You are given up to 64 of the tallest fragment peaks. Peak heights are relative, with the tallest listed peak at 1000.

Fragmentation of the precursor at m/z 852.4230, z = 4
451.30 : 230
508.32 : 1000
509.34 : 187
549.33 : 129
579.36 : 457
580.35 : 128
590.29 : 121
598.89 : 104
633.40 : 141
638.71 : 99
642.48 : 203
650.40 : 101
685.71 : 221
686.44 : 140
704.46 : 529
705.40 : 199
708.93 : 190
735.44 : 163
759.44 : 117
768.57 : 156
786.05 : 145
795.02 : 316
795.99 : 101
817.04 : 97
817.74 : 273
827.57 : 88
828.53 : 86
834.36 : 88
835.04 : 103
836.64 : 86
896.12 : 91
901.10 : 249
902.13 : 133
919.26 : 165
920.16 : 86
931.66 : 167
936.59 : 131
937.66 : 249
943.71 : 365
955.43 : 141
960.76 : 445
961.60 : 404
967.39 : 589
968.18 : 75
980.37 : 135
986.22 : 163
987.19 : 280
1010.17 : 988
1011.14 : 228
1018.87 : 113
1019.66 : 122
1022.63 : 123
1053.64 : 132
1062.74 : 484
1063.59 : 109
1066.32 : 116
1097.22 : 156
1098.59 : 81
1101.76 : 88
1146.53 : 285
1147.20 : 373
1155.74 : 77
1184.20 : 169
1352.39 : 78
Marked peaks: 451.30 y1 +K(+304.21); 508.32 y2 +G; 579.36 y3 +A; 650.40 y4 +A; 549.33 y8(2+); 598.89 y9(2+) +V; 642.48 y10(2+) +S; 735.44 y12(2+) +VS; 786.05 y13(2+) +T; 836.64 y14(2+) +T; 901.10 y15(2+) +E; 936.59 y16(2+) +A; 987.19 y17(2+) +T; 1022.63 y18(2+) +A; 1066.32 y19(2+) +S; 1101.76 y20(2+) +A; 1352.39 y24(2+); 633.40 b4; 704.46 b5 +A; 919.26 b16(2+); 1018.87 b18(2+) +TV; 1062.74 b19(2+) +S; 1155.74 b21(2+) +SV; 1184.20 b22(2+) +G; 795.02 b14-H2O(2+); 960.76 b17-H2O(2+); 1010.17 b18-H2O(2+); 1053.64 b19-H2O(2+); 509.34 y2 M+1; 580.35 y3 M+1; 705.40 b5 M+1
Candidates, best first:
  (+304.21)-SAGLAPDC(+57.02)EASATAETTVSSVGTC(+57.02)EAAGK(+304.21) | very strong, 99%
Modified residues: a TMTpro tag on the N-terminus, carbamidomethylation on C8, carbamidomethylation on C24 and a TMTpro tag on K29
Chemical formula: C127[13C]14H234N34[15N]4O54S2
Intensity explained: 57%
Protein match: Adenosine 5'-monophosphoramidase HINT3 (HINT3, Q9NQE9)
Order taken from the database: S1-L4, P6-E9, T23-E25

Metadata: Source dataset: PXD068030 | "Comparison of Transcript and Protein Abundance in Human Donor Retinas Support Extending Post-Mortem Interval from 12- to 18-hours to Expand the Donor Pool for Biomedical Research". The biological material was derived from Homo sapiens. Retina punches were lysed in SDS/TEAB by bead beating and sonication, then S-Trap trypsin digested and TMTpro 16-plex labelled. The mixture was split into 20 online high-pH fractions, then run on low-pH 140-min RP LC on an Orbitrap Eclipse with SPS-MS3. The sample: material: retina (macular punch inferior to fovea); mixed in multiplex: post-mortem interval 12 h and 18 h, 7 donors; fraction: high pH fraction 20% acetonitrile. The sample was digested using trypsin. Data were collected with CID fragmentation on Orbitrap Eclipse. Expect fragment mass errors of up to 0.5 m/z.